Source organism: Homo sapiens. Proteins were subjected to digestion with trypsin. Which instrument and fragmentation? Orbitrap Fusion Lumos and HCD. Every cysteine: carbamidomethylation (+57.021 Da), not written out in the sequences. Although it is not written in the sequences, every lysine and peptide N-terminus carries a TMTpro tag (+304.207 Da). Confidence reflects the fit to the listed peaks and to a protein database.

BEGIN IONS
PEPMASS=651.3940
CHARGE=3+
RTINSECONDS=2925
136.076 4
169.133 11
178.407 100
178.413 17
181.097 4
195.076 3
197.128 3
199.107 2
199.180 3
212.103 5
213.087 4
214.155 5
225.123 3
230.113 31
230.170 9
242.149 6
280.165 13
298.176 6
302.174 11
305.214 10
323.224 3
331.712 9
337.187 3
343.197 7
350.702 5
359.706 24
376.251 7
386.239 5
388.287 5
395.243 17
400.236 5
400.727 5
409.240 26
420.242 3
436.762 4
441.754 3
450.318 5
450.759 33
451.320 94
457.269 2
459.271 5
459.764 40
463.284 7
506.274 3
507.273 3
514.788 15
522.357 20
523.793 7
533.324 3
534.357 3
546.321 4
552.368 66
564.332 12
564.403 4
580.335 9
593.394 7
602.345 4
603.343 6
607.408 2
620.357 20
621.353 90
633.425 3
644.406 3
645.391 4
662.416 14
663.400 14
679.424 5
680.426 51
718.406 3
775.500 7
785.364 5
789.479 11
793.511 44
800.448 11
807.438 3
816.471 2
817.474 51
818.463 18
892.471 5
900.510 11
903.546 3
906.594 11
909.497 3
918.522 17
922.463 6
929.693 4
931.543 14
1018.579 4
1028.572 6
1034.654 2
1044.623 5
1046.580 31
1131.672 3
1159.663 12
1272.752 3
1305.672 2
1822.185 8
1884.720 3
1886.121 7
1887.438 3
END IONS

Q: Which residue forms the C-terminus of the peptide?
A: K, lysine.

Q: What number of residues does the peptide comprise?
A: It has 13 residues.

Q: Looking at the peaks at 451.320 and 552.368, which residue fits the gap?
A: Peak-to-peak difference 101.048; matches threonine (T), residue mass 101.048.

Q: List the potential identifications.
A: ASTGPVTQIIQTK
Certainty: 0.99
Alternative assignments: none

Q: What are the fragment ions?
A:
451.32: y1
552.37: y2
680.43: y3
793.51: y4
906.59: y5
1034.65: y6
376.25: b1
463.28: b2
564.33: b3
621.35: b4
718.41: b5
817.47: b6
918.52: b7
1046.58: b8
1159.66: b9
1272.75: b10
534.36: y2-H2O
662.42: y3-H2O
663.40: y3-NH3
331.71: y3-H2O^2
775.50: y4-H2O
546.32: b3-H2O
603.34: b4-H2O
900.51: b7-H2O
1028.57: b8-H2O
789.48: a6
1018.58: a8
1131.67: a9
645.39: p-H2O^3
169.13: internal PV-CO
197.13: internal PV
212.10: internal TQ-H2O
214.16: internal QI-CO
230.11: internal TQ
242.15: internal QI
280.17: internal PVT-H2O
298.18: internal PVT
343.20: internal TQI
305.21: intact tag

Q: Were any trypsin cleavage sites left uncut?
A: No missed sites.

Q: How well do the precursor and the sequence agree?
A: m/z calculated: 651.3939. Resulting error: +0.1 ppm.

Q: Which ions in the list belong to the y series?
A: y1, y2, y3, y4, y5 and y6.

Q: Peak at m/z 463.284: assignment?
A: Assignment for m/z 463.284: b2, i.e. the first 2 residues (AS), charge 1+.